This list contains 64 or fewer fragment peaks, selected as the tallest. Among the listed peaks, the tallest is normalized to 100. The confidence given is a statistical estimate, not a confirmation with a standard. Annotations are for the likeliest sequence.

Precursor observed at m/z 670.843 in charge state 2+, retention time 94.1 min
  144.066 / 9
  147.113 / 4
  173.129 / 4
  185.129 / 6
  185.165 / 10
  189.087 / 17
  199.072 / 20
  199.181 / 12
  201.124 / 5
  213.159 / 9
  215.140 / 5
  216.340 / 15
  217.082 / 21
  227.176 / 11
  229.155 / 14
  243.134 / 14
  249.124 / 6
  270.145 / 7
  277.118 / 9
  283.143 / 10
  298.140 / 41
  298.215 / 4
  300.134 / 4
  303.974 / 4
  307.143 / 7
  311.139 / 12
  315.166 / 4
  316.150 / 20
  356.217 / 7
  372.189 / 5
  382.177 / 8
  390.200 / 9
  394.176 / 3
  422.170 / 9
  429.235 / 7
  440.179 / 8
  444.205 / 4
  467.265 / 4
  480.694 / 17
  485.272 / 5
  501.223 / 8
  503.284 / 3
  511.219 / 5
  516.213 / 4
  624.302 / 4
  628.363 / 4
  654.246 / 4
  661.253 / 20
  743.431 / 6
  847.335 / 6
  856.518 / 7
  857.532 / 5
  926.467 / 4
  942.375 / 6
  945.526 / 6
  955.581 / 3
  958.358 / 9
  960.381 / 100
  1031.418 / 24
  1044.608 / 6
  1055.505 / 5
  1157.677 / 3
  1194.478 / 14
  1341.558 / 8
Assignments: y1 +K at 147.113, y8 at 926.467, y9 +E at 1055.505
Best candidate: VSVETFLEASMK 90%
Modifications: none; Molecular formula: C59H97N13O20S; Intensity explained: 2%; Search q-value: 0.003; Residues whose order the peaks leave open: V1-V3, T5-M11
Looks chimeric with: LGGSAVISLEGKPL [z=2] - y2 at 229.155, b4 at 315.166, b6 at 485.272, y7 at 743.431, y8 at 856.518, y9 at 955.581

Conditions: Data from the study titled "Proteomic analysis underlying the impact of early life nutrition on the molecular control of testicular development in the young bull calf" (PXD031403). This one is from Bos taurus. Recorded for this sample: material: testes parenchyma. Protease: trypsin. Recorded with HCD fragmentation (instrument: Q Exactive).